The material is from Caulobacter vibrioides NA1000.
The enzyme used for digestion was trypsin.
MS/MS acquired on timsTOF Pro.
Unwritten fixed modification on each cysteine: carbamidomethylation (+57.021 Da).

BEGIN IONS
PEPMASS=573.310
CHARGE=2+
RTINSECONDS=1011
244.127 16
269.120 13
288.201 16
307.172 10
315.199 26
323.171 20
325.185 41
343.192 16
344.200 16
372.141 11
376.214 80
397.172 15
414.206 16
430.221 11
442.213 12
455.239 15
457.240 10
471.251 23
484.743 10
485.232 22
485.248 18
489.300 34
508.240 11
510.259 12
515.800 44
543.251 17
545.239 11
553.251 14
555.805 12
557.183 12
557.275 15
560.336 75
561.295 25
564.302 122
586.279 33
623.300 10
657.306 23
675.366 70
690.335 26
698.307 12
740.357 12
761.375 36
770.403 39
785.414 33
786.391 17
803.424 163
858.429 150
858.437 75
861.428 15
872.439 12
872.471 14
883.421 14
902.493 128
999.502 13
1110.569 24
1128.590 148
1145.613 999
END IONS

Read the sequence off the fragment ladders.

The precursor at m/z 573.310 with charge 2+ has a neutral mass of 1144.605 Da.

y series, reading in from the C-terminus, initial value water plus a proton (19.018):
y ion 376.214: +357.196 = a gap (residues unknown)
y ion 489.300: +113.086 = L/I
y ion 560.336: +71.036 = A
y ion 675.366: +115.030 = D
y ion 803.424: +128.058 = Q
y ion 902.493: +99.069 = V
Going from the last y ion to the whole peptide (MH+): 243.12 = a gap, perhaps D + K, or G + W, or R + S

From a start of one proton (1.007), the b ions read from the N-terminal end:
b2 244.127: +243.120 = a gap, perhaps D + K, or G + W, or R + S
b3 343.192: +99.065 = V
b4 471.251: +128.059 = Q
b5 586.279: +115.028 = D
b6 657.306: +71.027 = A
b7 770.403: +113.097 = L/I
b9 999.502: +229.099 = a gap, perhaps Q + T
Difference between MH+ less water and the last b ion: 128.10 = K

Reading, N- to C-terminus: [243.120]VQDAL[229.099]K (unresolved stretches are given as masses). Leu and Ile weigh the same, so both are written L.

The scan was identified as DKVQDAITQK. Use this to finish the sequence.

- DK: calculated 243.122, observed 243.120
- TQ: calculated 229.106, observed 229.099
Its calculated mass is 1144.609 Da, and the precursor gives 1144.605.

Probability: 0.99
Annotated peaks: {"244.127": "b2", "315.199": "a3", "325.185": "b3-H2O", "343.192": "b3", "376.214": "y3", "471.251": "b4", "489.300": "y4", "515.800": "y9 2+", "560.336": "y5", "564.302": "p-H2O 2+", "586.279": "b5", "657.306": "b6", "675.366": "y6", "770.403": "b7", "785.414": "y7-H2O", "786.391": "y7-NH3", "803.424": "y7", "902.493": "y8", "999.502": "b9", "1145.613": "p"}
Probable second peptide in the scan: ASQPAEGTDLR, charge 2, m/z 572.78; its peaks: y2 288.201, y5 561.295, y6 690.335, y7 761.375, y8 858.429